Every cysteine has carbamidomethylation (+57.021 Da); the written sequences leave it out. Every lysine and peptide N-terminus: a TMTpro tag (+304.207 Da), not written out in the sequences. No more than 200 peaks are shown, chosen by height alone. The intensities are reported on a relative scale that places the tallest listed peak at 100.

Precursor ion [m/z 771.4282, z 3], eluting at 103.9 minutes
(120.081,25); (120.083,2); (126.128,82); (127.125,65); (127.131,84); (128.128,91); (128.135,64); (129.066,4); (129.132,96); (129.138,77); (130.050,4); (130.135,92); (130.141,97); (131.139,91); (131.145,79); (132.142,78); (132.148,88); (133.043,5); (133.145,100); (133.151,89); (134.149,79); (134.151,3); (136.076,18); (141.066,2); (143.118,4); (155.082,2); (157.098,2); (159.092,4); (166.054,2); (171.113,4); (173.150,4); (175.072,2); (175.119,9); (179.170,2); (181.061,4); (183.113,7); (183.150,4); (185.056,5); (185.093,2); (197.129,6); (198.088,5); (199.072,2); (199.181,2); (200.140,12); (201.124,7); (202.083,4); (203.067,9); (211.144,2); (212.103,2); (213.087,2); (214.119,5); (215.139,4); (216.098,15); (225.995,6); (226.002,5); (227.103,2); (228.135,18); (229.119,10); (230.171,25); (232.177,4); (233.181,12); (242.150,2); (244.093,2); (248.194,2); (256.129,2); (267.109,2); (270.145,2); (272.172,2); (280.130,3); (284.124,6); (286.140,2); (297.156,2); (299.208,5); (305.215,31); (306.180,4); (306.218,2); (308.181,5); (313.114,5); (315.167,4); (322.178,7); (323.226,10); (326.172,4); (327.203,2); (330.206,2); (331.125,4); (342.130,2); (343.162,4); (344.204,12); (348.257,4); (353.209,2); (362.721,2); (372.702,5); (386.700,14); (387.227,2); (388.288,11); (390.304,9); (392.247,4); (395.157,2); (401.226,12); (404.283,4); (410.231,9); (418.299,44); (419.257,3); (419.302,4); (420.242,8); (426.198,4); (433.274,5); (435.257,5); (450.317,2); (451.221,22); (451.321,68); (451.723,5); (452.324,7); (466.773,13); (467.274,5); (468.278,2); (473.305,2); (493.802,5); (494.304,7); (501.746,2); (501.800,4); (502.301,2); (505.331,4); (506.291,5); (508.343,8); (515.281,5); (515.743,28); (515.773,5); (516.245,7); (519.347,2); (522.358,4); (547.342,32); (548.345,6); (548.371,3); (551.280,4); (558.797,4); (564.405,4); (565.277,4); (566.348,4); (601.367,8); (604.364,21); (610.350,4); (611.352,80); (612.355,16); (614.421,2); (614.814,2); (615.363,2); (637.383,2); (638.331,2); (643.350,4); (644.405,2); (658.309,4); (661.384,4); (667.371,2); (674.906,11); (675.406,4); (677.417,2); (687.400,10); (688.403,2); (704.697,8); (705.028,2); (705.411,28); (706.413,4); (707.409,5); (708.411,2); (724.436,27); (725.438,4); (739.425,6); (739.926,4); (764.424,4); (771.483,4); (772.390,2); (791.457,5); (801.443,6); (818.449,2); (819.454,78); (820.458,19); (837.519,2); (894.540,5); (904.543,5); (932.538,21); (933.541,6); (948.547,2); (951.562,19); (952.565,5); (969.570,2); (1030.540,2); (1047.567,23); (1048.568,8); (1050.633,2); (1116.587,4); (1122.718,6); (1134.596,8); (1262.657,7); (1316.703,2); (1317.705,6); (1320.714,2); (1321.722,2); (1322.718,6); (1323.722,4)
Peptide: LEGTNLDSQVGGLICK
Assignment confidence: fairly confident, 90%
Mods: only the fixed ones; Elemental formula: C87[13C]14H172N22[15N]4O32S; Mass error: -3.2 ppm; Explained intensity: 77%; Bonds covered: 15 of 15; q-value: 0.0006
Peaks accounted for:
126.13 → tag reporter
127.13 → tag reporter
127.13 → tag reporter
128.13 → tag reporter
128.14 → tag reporter
129.13 → tag reporter
129.14 → tag reporter
130.14 → tag reporter
130.14 → tag reporter
131.14 → tag reporter
131.15 → tag reporter
132.14 → tag reporter
132.15 → tag reporter
133.04 → immonium C(cam)
133.15 → tag reporter
133.15 → tag reporter
134.15 → tag reporter
134.15 → tag reporter
143.12 → internal GL-CO
157.10 → internal VG
171.11 → internal GL
175.07 → internal DS-CO
185.06 → internal DS-H2O
198.09 → internal TN-H2O
200.14 → internal NL-CO
201.12 → internal LD-CO
203.07 → internal DS
214.12 → internal VGG
216.10 → internal TN
228.14 → internal NL
229.12 → internal LD
297.16 → internal SQV-H2O
305.22 → intact tag
306.18 → y2++
306.22 → intact tag 13C
313.11 → internal DSQ-H2O
315.17 → internal SQV
327.20 → internal VGGL
331.13 → internal DSQ
343.16 → internal NLD
362.72 → y3++
390.30 → a1+
418.30 → b1+
419.30 → b1+ 13C
451.32 → y1+
452.32 → y1+ 13C
519.35 → a2+
547.34 → b2+
548.35 → b2+ 13C
604.36 → b3+
611.35 → y2+
612.36 → y2+ 13C
677.42 → a4+
687.40 → b4-H2O+
688.40 → b4-H2O+ 13C
705.41 → b4+
706.41 → b4+ 13C
707.41 → y3-NH3+
708.41 → y3-NH3+ 13C
724.44 → y3+
725.44 → y3+ 13C
791.46 → a5+
801.44 → b5-H2O+
819.45 → b5+
820.46 → b5+ 13C
837.52 → y4+
894.54 → y5+
904.54 → a6+
932.54 → b6+
933.54 → b6+ 13C
951.56 → y6+
952.57 → y6+ 13C
1030.54 → b7-NH3+
1047.57 → b7+
1048.57 → b7+ 13C
1050.63 → y7+
1116.59 → b8-H2O+
1134.60 → b8+
1262.66 → b9+

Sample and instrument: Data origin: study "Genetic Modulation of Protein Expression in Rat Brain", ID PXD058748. Taxon: Rattus norvegicus. Conditions of this sample: material: whole brain. The protease used was trypsin. Instrument and fragmentation method: Orbitrap Fusion, HCD.